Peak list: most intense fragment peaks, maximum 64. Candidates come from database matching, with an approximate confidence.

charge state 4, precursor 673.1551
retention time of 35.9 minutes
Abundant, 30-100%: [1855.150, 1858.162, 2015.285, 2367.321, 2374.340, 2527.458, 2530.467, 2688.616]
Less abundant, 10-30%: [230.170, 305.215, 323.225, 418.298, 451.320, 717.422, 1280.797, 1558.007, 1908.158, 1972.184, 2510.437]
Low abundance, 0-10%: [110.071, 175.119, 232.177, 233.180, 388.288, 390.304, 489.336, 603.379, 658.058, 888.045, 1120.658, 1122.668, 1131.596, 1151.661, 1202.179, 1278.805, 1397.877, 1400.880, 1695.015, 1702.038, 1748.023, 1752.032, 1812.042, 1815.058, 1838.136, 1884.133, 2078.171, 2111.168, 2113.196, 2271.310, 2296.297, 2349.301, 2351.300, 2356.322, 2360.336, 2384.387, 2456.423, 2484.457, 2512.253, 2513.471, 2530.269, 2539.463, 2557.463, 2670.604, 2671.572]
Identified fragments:
| m/z | ion |
|---|---|
| 305.22 | cleaved tag |
| 390.30 | a1 |
| 418.30 | b1 |
| 451.32 | y1 |
| 489.34 | b2 |
| 603.38 | b3 |
| 717.42 | b4 |
| 888.05 | y7++ |
| 1131.60 | b8 |
Possible sequences: {"[+304.2071]-IANNPTTDK[+304.2071]ENK[+304.2071]K[+304.2071]": "highly likely"}
Mods: a TMTpro tag on the N-terminus, a TMTpro tag on K9, a TMTpro tag on K12 and a TMTpro tag on K13
Error: -0.1 ppm
Share of listed intensity explained: 8%
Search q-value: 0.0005
Neutral mass: 2688.591 Da

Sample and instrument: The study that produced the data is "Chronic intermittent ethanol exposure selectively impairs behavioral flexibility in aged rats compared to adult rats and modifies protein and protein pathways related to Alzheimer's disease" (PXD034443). Organism of origin: Rattus norvegicus. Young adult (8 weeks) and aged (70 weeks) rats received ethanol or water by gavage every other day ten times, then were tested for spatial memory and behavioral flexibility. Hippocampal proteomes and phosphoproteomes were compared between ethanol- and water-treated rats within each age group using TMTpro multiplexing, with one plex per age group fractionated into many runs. Conditions of this sample: material: hippocampus; time: aged (70 weeks old at start); tmt mix: ethanol gavage and water gavage rats; fraction: 13. Proteins were proteolysed with trypsin. For these measurements the instrument was Q Exactive HF.